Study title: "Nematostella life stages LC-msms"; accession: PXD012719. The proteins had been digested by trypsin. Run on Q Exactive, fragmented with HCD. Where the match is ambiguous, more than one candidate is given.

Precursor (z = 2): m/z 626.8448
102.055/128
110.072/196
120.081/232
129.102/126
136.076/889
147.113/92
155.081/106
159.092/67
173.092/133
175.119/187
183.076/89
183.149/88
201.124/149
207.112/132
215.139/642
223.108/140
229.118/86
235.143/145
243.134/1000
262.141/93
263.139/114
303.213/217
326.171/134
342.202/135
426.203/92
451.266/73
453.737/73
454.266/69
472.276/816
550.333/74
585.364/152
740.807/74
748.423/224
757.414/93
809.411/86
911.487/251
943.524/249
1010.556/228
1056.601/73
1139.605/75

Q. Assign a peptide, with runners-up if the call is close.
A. IEVYYLPLDK
Reliability: confident

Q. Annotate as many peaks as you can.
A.
243.134,b2
136.076,imm Y
472.276,y4
215.139,a2
911.487,y7
1010.556,y8
748.423,y6
585.364,y5
201.124,internal EV-CO
235.143,internal VY-CO
342.202,b3
326.171,internal PLD
102.055,imm E
129.102,y1-H2O
263.139,internal VY
262.141,y2
426.203,internal VYY
147.113,y1
229.118,internal EV
1139.605,y9
454.266,y4-H2O